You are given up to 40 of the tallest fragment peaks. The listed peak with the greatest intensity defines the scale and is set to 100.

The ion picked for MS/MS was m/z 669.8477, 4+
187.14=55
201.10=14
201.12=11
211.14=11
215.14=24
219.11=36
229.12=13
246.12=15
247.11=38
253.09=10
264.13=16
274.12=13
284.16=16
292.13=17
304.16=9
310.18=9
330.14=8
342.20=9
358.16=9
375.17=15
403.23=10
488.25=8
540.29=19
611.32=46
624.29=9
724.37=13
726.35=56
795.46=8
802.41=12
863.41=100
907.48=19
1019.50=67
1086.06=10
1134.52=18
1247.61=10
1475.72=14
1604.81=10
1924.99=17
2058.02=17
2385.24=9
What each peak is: y2 at 304.16 | y3 at 403.23 | y4 at 540.29 | y5 at 611.32 | y6 at 726.35 | y9 at 1019.50 | y10 at 1134.52 | y11 at 1247.61 | y13 at 1475.72 | y14^2 at 802.41 | y18 at 2058.02 | y19^2 at 1086.06 | y19^3 at 724.37 | y21 at 2385.24 | b2 at 292.13 | b7 at 863.41 | b16^2 at 907.48 | y17-H2O at 1924.99 | b2-H2O at 274.12 | b3-H2O at 375.17 | b4-H2O at 488.25 | a2 at 264.13 | int. TI-CO at 187.14 | int. LD-CO at 201.12 | int. PI at 211.14 | int. TI at 215.14 | int. LD at 229.12 | int. HD at 253.09 | int. ILD at 342.20 | int. LDE at 358.16
Putative peptide: (cam)-FSTILDEPIKDILDGVHDAHVER
Estimated confidence: 0.70
Not ruled out: nothing close
Measured neutral mass: 2675.362 Da

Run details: Organism(s): Verticillium dahliae JR2. Experimental condition: strain: JR2; material: mycelium; medium: potato dextrose medium; time: 5 days growth; extract: GFP-Trap pull-down eluate. Proteolysis: trypsin. Mass spectrometer used: Q Exactive HF. Fragment m/z values are singly charged equivalents where a charge could be assigned, and as recorded otherwise.